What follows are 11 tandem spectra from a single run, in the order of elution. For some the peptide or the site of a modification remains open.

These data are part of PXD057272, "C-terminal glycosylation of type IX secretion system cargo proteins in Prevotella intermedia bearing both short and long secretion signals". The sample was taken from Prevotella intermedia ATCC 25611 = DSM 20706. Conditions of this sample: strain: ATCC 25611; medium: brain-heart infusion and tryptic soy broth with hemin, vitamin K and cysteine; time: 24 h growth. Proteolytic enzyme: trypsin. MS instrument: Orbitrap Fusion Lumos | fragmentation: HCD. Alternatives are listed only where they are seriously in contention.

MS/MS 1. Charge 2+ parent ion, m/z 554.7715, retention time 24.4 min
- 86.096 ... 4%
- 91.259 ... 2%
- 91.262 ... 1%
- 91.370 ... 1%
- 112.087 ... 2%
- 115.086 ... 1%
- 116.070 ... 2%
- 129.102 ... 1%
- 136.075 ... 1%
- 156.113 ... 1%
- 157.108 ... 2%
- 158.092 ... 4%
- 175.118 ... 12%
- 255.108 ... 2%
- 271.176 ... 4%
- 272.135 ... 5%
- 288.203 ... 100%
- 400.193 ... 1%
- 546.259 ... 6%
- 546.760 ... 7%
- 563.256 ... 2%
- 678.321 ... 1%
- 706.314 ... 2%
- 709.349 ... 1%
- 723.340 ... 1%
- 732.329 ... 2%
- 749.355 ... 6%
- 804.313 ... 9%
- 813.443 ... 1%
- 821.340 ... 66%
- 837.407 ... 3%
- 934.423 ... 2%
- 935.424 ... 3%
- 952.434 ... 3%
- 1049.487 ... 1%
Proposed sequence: RDQYE(+14.02)DLR
Match confidence: fairly confident
Theoretical neutral mass: 1107.5309 Da; Precursor error: -2.2 ppm; Precursor neutral mass: 1107.528 Da
What each peak is: 288.203: y2 | 821.340: b6 | 175.118: y1 | 804.313: b6-NH3 | 546.760: precursor-NH3++ isotope | 546.259: precursor-NH3++ | 272.135: b2 | 271.176: y2-NH3 | 158.092: y1-NH3 | 86.096: immonium L/I | 952.434: y7 | 837.407: y6 | 563.256: b4 | 706.314: b5 | 934.423: b7 | 112.087: immonium R-NH3 | 157.108: y1-H2O | 255.108: b2-NH3 | 678.321: a5 | 400.193: b3 | 709.349: y5 | 136.075: immonium Y

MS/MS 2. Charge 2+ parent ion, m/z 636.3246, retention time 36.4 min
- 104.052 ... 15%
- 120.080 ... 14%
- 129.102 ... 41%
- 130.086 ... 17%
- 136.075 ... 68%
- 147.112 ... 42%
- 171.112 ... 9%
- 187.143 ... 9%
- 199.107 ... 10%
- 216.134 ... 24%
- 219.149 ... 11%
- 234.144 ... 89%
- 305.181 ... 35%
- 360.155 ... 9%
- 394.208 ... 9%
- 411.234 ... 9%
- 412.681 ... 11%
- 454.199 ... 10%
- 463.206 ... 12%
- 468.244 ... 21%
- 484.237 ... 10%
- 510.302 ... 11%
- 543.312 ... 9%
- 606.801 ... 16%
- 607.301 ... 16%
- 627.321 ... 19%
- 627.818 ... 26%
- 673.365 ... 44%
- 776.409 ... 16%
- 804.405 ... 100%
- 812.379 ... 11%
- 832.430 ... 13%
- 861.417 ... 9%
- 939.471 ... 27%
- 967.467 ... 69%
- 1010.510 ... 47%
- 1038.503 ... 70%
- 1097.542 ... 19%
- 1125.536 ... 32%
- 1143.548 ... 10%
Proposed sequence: (+26.02)-RVEVYMYASK
Match confidence: leaning
Precursor neutral mass: 1270.635 Da
What each peak is: 804.405: b6 | 234.144: y2 | 1038.503: b8 | 967.467: b7 | 136.075: immonium Y | 1010.510: a8 | 673.365: b5 | 147.112: y1 | 129.102: y1-H2O | 305.181: y3 | 1125.536: b9 | 939.471: a7 | 627.818: precursor-H2O++ isotope | 216.134: y2-H2O | 468.244: y4 | 1097.542: a9 | 627.321: precursor-H2O++ | 130.086: y1-NH3 | 776.409: a6 | 104.052: immonium M | 510.302: b4 | 484.237: b7++ | 861.417: y7 | 394.208: b3-NH3 | 411.234: b3

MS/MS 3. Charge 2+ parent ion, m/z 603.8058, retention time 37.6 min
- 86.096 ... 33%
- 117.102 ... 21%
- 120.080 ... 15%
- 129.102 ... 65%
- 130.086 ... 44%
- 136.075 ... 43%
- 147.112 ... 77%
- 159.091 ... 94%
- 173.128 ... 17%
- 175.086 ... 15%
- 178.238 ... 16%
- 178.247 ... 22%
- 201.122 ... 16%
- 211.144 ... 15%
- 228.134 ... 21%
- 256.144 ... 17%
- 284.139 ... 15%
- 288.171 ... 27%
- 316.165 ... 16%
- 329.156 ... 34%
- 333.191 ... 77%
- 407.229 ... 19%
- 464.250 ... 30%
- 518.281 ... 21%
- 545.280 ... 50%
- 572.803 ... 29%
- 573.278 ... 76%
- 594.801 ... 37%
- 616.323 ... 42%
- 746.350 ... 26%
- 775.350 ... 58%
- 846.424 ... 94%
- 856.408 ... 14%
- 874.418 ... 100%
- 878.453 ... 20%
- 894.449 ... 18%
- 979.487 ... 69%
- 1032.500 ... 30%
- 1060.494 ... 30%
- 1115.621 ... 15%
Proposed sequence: GDRPFW(+15.99)VWK
Match confidence: leaning
Precursor neutral mass: 1205.597 Da
What each peak is: 874.418: b7 | 159.091: immonium W | 846.424: a7 | 147.112: y1 | 333.191: y2 | 573.278: b5 | 129.102: y1-H2O | 775.350: b6 | 545.280: a5 | 130.086: y1-NH3 | 616.323: y4-H2O | 594.801: precursor-H2O++ | 329.156: b3 | 1032.500: a8 | 1060.494: b8 | 878.453: y6 | 316.165: y2-NH3 | 120.080: immonium F | 856.408: b7-H2O

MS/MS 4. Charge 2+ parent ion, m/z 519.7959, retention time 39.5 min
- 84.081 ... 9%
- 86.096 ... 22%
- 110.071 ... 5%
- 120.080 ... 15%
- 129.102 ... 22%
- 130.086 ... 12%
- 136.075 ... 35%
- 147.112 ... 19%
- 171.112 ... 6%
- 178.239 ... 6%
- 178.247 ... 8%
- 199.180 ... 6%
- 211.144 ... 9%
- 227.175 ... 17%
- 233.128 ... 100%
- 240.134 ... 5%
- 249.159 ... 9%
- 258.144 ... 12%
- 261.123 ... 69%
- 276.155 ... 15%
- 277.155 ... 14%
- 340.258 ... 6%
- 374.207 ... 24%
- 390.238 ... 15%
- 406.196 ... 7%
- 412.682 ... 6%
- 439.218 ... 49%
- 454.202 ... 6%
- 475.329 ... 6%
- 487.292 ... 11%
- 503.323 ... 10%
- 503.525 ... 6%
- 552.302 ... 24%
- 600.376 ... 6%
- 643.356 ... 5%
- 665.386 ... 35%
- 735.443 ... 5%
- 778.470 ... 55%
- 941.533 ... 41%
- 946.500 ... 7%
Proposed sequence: PYILIYEK
Match confidence: confident
Theoretical neutral mass: 1037.5797 Da; Precursor error: -2.4 ppm; Precursor neutral mass: 1037.577 Da; Termini: one end was not made by the enzyme
What each peak is: 233.128: a2 | 261.123: b2 | 778.470: y6 | 439.218: y3 | 941.533: y7 | 136.075: immonium Y | 665.386: y5 | 374.207: b3 | 552.302: y4 | 86.096: immonium L/I | 129.102: y1-H2O | 147.112: y1 | 227.175: int IL | 276.155: y2 | 390.238: int YIL | 277.155: int YI | 258.144: y2-H2O | 130.086: y1-NH3 | 487.292: b4 | 503.323: int YILI | 84.081: immonium K-NH3 | 249.159: int YI-CO | 406.196: int IYE | 340.258: int ILI | 199.180: int IL-CO | 600.376: b5

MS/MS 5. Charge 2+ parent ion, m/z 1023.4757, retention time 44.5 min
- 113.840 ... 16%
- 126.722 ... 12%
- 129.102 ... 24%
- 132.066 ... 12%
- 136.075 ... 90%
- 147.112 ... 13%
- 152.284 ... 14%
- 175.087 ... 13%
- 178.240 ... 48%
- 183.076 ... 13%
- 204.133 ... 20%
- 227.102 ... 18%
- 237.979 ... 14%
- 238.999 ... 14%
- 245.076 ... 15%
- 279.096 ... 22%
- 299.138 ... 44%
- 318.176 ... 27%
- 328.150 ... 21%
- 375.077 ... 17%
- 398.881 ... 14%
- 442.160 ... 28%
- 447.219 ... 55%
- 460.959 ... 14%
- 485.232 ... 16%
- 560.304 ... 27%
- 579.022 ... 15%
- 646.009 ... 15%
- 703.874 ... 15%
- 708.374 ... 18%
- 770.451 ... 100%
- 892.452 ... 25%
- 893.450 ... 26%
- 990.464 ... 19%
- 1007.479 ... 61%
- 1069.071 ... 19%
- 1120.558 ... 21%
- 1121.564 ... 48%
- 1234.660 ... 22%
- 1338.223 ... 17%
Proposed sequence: YYDEAGNLIN(+0.98)GQFIENGK
Match confidence: fairly confident
Theoretical neutral mass: 2044.9378 Da; Precursor error: -0.5 ppm; Precursor neutral mass: 2044.937 Da
What each peak is: 136.075: immonium Y | 1007.479: y9 | 447.219: y4 | 299.138: a2 | 442.160: b3 | 560.304: y5 | 318.176: y3 | 893.450: y8 isotope | 892.452: y8 | 129.102: y1-H2O | 279.096: int YD | 1120.558: y10 | 204.133: y2 | 245.076: int DE | 147.112: y1

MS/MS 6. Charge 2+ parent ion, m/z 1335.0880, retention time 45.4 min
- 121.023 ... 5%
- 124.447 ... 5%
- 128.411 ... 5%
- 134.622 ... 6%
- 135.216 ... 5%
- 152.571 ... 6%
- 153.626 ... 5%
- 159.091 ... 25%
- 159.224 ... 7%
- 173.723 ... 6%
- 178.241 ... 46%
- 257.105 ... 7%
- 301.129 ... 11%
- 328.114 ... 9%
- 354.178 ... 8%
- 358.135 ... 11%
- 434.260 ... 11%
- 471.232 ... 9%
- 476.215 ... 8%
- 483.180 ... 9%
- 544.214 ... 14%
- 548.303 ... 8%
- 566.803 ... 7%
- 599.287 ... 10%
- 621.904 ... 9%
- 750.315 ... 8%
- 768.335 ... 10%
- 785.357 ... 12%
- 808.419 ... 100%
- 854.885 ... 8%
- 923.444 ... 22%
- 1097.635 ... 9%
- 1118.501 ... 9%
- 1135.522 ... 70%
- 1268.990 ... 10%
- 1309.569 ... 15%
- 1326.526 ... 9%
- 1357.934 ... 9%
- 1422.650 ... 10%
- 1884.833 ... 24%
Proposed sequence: AVWNQDAPYSDLC(+71.04)PDDPYNTSVK
Match confidence: tentative
Precursor neutral mass: 2668.161 Da
What each peak is: 808.419: y7 | 1135.522: y10 | 159.091: immonium W | 1884.833: y16 | 923.444: y8 | 1309.569: y11 | 544.214: int WNQD | 785.357: b7 | 434.260: y4 | 301.129: int WN | 358.135: int NQD | 768.335: b7-NH3 | 1422.650: y12 | 599.287: b5 | 328.114: int PDD | 471.232: b4 | 1118.501: y10-NH3 | 476.215: int PYNT | 750.315: int PYSDLC(+71.04) | 548.303: y5

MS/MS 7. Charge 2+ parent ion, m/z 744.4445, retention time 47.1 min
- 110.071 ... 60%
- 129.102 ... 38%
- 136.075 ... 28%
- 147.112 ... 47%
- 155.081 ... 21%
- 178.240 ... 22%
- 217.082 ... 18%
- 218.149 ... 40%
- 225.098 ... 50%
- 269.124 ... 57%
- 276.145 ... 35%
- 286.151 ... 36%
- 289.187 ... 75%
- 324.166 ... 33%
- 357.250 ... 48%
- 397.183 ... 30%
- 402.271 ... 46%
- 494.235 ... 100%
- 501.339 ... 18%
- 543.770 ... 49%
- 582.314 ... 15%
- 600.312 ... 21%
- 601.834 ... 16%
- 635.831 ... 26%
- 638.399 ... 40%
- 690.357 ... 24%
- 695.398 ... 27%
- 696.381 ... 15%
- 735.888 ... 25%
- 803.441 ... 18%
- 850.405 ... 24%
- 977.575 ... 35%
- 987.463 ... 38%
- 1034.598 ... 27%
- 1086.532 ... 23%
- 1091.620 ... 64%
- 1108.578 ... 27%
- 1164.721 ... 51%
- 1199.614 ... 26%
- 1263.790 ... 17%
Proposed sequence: HSVPLE(+14.02)VELLPLK
Match confidence: doubtful
Next best: HSVPLEVE(+14.02)LLPLK - doubtful
Precursor neutral mass: 1486.874 Da
What each peak is (top candidate): 110.071: immonium H | 1164.721: y10 | 225.098: b2 | 357.250: y3 | 147.112: y1 | 129.102: y1-H2O | 324.166: b3 | 695.398: int PLE(+14.02)VEL | 1263.790: y11 | 582.314: int PLE(+14.02)VE

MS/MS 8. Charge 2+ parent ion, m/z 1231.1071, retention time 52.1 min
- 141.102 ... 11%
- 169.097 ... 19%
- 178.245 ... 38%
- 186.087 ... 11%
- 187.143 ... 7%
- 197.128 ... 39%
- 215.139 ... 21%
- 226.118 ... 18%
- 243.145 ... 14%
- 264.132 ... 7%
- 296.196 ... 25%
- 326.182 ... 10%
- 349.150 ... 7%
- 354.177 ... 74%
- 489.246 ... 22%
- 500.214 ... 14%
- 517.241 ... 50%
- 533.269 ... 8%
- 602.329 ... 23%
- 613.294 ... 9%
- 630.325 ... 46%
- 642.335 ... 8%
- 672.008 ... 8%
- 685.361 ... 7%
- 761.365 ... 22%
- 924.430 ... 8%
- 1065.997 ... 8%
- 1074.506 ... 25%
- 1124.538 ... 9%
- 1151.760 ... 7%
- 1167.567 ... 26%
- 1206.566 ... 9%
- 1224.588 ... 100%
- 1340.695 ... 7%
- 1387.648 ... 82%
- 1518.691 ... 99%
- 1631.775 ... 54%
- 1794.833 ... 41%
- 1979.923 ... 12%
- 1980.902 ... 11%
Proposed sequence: no confident match
Precursor neutral mass: 2460.200 Da

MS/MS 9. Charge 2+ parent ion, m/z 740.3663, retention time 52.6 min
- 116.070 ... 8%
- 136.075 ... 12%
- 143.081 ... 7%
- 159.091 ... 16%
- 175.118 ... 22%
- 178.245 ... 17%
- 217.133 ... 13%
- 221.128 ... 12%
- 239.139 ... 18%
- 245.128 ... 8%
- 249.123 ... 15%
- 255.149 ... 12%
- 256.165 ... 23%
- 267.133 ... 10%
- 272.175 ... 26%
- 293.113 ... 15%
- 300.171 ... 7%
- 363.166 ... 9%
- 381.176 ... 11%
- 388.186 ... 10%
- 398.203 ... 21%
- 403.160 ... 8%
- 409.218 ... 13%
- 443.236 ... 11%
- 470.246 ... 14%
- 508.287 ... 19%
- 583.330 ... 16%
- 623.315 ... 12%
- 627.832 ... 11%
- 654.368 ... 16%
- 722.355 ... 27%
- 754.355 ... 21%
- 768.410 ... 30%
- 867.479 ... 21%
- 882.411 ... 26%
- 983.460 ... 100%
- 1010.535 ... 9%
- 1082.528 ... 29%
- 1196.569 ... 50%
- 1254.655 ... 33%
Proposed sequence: (+42.01)-QLNVTQMDVFSR
Match confidence: leaning
Precursor neutral mass: 1478.718 Da
What each peak is: 983.460: y8 | 1196.569: y10 | 1082.528: y9 | 882.411: y7 | 256.165: a2 | 175.118: y1 | 398.203: b3 | 754.355: y6 | 508.287: y4 | 409.218: y3 | 623.315: y5 | 381.176: b3-NH3 | 267.133: b2-NH3 | 143.081: a1

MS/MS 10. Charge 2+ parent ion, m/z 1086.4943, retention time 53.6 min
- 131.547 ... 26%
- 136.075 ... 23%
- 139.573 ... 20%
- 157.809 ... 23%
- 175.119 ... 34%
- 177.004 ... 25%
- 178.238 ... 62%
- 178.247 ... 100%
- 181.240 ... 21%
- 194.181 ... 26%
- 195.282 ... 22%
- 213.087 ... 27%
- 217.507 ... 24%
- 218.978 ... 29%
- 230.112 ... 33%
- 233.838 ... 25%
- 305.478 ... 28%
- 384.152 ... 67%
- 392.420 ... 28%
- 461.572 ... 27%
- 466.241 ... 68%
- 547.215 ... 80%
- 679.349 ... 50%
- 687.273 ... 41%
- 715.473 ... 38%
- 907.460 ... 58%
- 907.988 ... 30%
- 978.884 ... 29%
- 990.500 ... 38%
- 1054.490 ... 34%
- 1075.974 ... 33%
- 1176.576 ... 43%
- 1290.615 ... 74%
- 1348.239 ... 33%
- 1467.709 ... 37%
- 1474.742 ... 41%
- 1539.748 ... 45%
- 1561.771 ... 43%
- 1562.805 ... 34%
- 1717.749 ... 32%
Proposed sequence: (+26.02)-EGGNYSALNWM(+15.99)IDNVSFGR
Match confidence: fairly confident
Theoretical neutral mass: 2170.9742 Da; Precursor error: -0.1 ppm; Precursor neutral mass: 2170.974 Da
What each peak is: 547.215: b5 | 1290.615: y11-CH4SO | 466.241: y4 | 384.152: b4 | 907.460: y8 | 679.349: y6 | 1176.576: y10-CH4SO | 1561.771: y14-CH4SO | 1474.742: y13-CH4SO | 687.273: b7-H2O | 990.500: y9-CH4SO | 1467.709: y12 | 175.119: y1 | 1054.490: y9 | 213.087: b2 | 136.075: immonium Y

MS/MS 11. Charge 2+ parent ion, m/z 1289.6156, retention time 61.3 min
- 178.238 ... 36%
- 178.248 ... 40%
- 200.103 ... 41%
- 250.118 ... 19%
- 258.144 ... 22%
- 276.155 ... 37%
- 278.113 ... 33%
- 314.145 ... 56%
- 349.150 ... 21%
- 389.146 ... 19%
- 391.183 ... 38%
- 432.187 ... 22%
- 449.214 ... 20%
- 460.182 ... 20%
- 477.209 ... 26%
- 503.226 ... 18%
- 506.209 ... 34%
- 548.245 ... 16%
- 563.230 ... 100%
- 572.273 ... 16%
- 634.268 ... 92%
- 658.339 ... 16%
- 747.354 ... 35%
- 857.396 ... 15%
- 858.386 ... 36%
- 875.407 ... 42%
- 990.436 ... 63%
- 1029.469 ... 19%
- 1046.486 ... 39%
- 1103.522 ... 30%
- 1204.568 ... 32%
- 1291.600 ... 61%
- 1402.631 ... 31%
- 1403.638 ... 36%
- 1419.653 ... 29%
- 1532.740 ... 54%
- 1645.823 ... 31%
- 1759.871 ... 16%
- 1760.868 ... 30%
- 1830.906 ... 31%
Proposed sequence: AQNYAEAANLLQSTLDQLAGN(+0.98)DEK
Match confidence: confident
Theoretical neutral mass: 2577.2195 Da; Precursor error: -1.1 ppm; Precursor neutral mass: 2577.217 Da
What each peak is: 563.230: y5 | 634.268: y6 | 990.436: y9 | 1291.600: y12 | 314.145: b3 | 1532.740: y14 | 875.407: y8 | 200.103: b2 | 1046.486: b10 | 391.183: y3 | 276.155: y2 | 1403.638: y13-NH3 isotope | 858.386: y8-NH3 | 747.354: y7 | 506.209: y4 | 278.113: int NY | 1204.568: y11 | 1402.631: y13-NH3 | 1830.906: y17 | 1645.823: y15 | 1103.522: y10 | 1760.868: y16 isotope | 1419.653: y13 | 477.209: b4 | 258.144: y2-H2O | 349.150: int NYA | 449.214: a4 | 460.182: b4-NH3 | 1029.469: b10-NH3 | 250.118: int NY-CO | 548.245: b5 | 1759.871: y16 | 857.396: y8-H2O